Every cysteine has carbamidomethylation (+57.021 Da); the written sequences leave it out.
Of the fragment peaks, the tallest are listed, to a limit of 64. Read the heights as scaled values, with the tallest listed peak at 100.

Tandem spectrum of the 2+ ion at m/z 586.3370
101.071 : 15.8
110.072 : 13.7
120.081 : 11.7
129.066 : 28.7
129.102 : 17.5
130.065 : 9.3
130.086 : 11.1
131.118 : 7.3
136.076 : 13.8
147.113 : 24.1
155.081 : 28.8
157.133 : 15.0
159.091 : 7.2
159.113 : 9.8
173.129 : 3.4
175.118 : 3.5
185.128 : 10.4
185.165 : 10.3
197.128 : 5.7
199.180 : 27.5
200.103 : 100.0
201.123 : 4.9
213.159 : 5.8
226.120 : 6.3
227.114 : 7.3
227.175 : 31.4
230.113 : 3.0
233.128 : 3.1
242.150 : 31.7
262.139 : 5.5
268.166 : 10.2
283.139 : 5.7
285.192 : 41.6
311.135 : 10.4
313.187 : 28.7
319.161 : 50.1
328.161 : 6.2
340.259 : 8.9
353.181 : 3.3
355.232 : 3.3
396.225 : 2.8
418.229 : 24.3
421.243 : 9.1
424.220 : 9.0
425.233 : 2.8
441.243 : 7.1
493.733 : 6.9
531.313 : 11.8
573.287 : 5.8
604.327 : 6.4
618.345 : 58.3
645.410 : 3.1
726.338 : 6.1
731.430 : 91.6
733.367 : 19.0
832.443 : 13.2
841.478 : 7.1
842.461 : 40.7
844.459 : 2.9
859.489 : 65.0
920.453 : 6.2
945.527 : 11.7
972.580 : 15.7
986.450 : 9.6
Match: AGALQLSLVGDK
Estimated confidence: 99%
Elemental formula: C51H90N14O17; Monoisotopic mass: 1170.6608 Da; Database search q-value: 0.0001; Observed mass: 1170.659 Da; Order taken from the database: A1-G2
Annotation:
101.071 a2
129.066 b2
129.102 y1-H2O
130.086 y1-NH3
147.113 y1
157.133 internal AL-CO
173.129 internal LS-CO
185.128 internal AL
185.165 internal LV-CO
200.103 b3
201.123 internal LS
213.159 internal LV
242.150 internal LQ
262.139 y2
285.192 a4
313.187 b4
319.161 y3
355.232 internal LQL
418.229 y4
421.243 y8-H2O^2
424.220 b5-NH3
441.243 b5
531.313 y5
618.345 y6
731.430 y7
841.478 y8-H2O
842.461 y8-NH3
859.489 y8
972.580 y9

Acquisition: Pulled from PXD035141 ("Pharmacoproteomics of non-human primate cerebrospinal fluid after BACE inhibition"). Organism(s): Macaca mulatta. The sample: material: cerebrospinal fluid. The protease here was trypsin. Acquired on Q Exactive with HCD.